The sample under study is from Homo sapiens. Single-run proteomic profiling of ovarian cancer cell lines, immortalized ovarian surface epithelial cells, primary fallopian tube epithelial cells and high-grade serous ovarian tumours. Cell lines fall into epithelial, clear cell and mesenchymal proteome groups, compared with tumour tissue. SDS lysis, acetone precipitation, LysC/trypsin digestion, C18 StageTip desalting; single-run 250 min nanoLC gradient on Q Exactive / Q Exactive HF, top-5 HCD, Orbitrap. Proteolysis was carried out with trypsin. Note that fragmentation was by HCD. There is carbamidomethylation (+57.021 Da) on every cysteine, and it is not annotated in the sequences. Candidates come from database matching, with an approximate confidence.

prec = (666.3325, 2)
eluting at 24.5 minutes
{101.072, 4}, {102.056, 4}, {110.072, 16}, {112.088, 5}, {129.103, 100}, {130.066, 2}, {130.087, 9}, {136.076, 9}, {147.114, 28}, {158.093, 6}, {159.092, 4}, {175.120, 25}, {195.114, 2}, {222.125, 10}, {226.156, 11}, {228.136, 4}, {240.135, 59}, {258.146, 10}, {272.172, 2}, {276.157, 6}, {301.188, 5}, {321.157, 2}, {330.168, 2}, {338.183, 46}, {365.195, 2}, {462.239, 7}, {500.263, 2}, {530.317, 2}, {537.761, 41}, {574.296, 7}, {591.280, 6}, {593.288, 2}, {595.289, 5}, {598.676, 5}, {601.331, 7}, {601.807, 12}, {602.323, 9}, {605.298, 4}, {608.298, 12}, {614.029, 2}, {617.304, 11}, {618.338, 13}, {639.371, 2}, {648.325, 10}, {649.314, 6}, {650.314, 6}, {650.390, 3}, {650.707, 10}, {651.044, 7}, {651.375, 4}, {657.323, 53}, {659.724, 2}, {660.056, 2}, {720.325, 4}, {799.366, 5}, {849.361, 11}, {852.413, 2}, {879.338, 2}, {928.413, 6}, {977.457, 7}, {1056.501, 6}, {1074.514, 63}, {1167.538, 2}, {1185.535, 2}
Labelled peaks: 147.114 = y1 +K; 276.157 = y2 +E; 462.239 = y3 +W; 591.280 = y4 +E; 720.325 = y5 +E; 849.361 = y6 +E; 977.457 = y7 +K; 1074.514 = y8 +P; 537.761 = y8²⁺; 601.807 = y9²⁺ +K; 258.146 = b2 +EK; 1056.501 = b8; 1185.535 = b9 +E; 129.103 = y1-H2O; 130.087 = y1-NH3; 593.288 = y9-NH3²⁺; 240.135 = b2-H2O; 852.413 = b7-H2O; 1167.538 = b9-H2O; 102.056 = a1; 657.323 = prec-H2O²⁺; 226.156 = int(KP); 799.366 = int(PKEEEW); 159.092 = imm W
Putative peptide: EKPKEEEWEK
Conf.: 99%
Modified residues: none; Monoisotopic mass: 1330.6405 Da; Precursor error: +7.5 ppm; Backbone bonds with an ion: 9 of 9; Protein: Serrate RNA effector molecule homolog (SRRT, Q9BXP5); Location: 394-403; Species: Homo sapiens